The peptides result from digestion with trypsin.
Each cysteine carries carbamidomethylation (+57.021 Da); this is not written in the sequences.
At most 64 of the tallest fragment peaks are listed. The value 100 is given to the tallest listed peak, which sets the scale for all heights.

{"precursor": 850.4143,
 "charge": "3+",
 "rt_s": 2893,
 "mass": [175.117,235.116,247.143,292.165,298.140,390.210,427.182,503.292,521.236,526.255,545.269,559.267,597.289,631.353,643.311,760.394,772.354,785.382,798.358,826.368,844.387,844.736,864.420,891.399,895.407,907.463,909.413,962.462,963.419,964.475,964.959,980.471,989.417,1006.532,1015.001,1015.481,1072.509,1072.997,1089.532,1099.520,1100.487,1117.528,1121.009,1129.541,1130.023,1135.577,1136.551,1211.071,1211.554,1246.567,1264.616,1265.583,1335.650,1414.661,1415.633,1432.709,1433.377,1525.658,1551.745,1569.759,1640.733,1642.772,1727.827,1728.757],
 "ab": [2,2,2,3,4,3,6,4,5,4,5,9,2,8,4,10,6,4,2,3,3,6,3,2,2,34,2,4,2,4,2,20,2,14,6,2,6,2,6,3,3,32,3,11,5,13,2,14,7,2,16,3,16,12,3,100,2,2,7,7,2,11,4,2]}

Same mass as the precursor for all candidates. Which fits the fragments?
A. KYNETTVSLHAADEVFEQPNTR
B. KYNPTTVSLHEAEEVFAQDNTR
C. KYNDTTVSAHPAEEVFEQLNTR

Selected: C, KYNDTTVSAHPAEEVFEQLNTR. Totals of matched b and y ions: 6 for A, 6 for B and 29 for C.

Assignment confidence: secure
Fragment ions:
y1	175.117
int VF	247.143
b2	292.165
int PAE	298.140
y3	390.210
int PAEE	427.182
y4	503.292
b4	521.236
b10^2	559.267
y5	631.353
b12^2	643.311
y6	760.394
b14^2	772.354
y13^2	785.382
parent-NH3^3	844.736
y15^2	864.420
y7	907.463
b9-H2O	962.462
y17^2	964.475
b9	980.471
y8	1006.532
y18^2	1015.001
y19^2	1072.509
a10	1089.532
b10-H2O	1099.520
b10-NH3	1100.487
b10	1117.528
y20-NH3^2	1121.009
y20^2	1129.541
y9	1135.577
y21^2	1211.071
y10	1264.616
y11	1335.650
b13	1414.661
y12	1432.709
y13-H2O	1551.745
y13	1569.759
b15	1642.772
y15	1727.827